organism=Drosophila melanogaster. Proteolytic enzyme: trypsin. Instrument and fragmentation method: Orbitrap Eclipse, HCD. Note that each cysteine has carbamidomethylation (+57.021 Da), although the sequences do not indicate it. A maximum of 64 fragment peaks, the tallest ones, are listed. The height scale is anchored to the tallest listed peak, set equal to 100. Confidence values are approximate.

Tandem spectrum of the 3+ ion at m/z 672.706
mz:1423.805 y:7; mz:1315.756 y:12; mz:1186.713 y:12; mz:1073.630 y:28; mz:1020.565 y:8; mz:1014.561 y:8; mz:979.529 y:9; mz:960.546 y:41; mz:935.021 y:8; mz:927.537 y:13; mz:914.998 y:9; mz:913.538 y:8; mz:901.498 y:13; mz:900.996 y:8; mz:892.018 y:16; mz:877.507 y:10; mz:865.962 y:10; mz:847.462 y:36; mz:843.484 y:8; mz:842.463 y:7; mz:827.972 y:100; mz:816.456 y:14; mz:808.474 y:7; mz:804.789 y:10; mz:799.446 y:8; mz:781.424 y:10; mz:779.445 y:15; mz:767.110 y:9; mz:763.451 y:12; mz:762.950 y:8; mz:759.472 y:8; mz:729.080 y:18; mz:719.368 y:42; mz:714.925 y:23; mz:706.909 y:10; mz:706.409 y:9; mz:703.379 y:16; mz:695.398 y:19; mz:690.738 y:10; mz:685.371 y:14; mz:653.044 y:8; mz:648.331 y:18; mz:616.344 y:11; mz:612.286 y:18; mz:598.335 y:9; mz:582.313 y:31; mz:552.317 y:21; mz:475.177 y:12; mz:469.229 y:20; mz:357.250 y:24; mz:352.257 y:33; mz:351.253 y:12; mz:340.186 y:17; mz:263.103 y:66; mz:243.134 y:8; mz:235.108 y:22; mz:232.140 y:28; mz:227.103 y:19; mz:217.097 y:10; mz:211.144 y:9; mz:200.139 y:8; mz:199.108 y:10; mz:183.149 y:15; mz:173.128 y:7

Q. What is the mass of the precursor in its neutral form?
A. Neutral mass: 2015.096 Da; formula: (m/z − 1.00728) × 3.

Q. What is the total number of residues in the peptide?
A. Residue count: 18.

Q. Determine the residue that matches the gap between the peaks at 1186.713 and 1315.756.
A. A residue mass of 129.043, that of glutamate (E), matches the observed gap of 129.043.

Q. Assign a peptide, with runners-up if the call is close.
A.
1. FDVPEIELIIKASTIDGR | 0.99

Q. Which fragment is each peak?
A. PE-28 internal at 199.108 | KA internal at 200.139 | PE internal at 227.103 | y2 at 232.140 | a2 at 235.108 | EI internal at 243.134 | b2 at 263.103 | PEI internal at 340.186 | PEIE internal at 469.229 | y15^3 at 552.317 | PEIEL internal at 582.313 | y6 at 648.331 | PEIELI internal at 695.398 | y13-17^2 at 706.409 | y13-17^2+i at 706.909 | y13^2 at 714.925 | y7 at 719.368 | y14^2 at 779.445 | y15^2 at 827.972 | y8 at 847.462 | y16^2 at 877.507 | y17^2 at 935.021 | y9 at 960.546 | y10 at 1073.630 | y11 at 1186.713 | y12 at 1315.756